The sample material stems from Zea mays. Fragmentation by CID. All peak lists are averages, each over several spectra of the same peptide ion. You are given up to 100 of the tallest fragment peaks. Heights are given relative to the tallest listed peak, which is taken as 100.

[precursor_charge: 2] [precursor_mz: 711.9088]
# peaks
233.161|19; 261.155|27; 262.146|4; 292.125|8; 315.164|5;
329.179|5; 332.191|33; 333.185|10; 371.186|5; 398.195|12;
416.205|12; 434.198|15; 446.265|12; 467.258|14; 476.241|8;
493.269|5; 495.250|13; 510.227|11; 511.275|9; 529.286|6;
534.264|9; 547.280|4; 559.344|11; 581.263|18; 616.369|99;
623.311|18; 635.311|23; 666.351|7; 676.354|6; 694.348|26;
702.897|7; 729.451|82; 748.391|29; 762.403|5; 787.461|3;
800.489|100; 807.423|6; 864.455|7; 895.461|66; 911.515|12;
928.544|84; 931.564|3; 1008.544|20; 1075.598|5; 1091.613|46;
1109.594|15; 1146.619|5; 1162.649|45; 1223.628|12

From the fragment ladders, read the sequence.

The precursor has m/z 711.9088 and charge 2+, which gives a neutral mass of 1421.803 Da.

y ions in order from the C-terminus, measured from water plus a proton (19.018):
y2 262.146: +243.128 = a gap (could be D + K, or R + S, in either order)
y3 333.185: +71.039 = A
y4 446.265: +113.080 = L/I
y5 559.344: +113.079 = L/I
y6 616.369: +57.025 = G
y7 729.451: +113.082 = L/I
y8 800.489: +71.038 = A
y9 928.544: +128.055 = Q
y10 1091.613: +163.069 = Y
y11 1162.649: +71.036 = A
MH+ - last y ion: 260.16 = a gap (could be F + L/I, in either order)

From the N-terminus, the b series, with one proton (1.007) as its origin:
b2 261.155: +260.148 = a gap (could be F + L/I, in either order)
b3 332.191: +71.036 = A
b4 495.250: +163.059 = Y
b5 623.311: +128.061 = Q
b6 694.348: +71.037 = A
b7 807.423: +113.075 = L/I
b8 864.455: +57.032 = G

That gives <260.148>AYQALGLLA<243.128>; these steps do not settle the rest. Each L may be isoleucine.

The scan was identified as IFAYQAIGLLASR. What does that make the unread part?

The gap of 260.148 is IF, calculated 260.152.
The gap of 243.128 is SR, calculated 243.133.
The whole peptide comes to 1421.803 Da, against 1421.803 measured.

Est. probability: 99%
Fragment annotation: 233.161 a2, 261.155 b2, 262.146 y2, 292.125 int(YQ), 332.191 b3, 333.185 y3, 434.198 int(AYQA), 446.265 y4, 467.258 a4, 476.241 int(YQAI), 495.250 b4, 510.227 int(FAYQ), 559.344 y5, 616.369 y6, 623.311 b5, 666.351 a6, 694.348 b6, 702.897 p-H2O^2+, 729.451 y7, 800.489 y8, 807.423 b7, 864.455 b8, 911.515 y9-NH3, 928.544 y9, 1091.613 y10, 1162.649 y11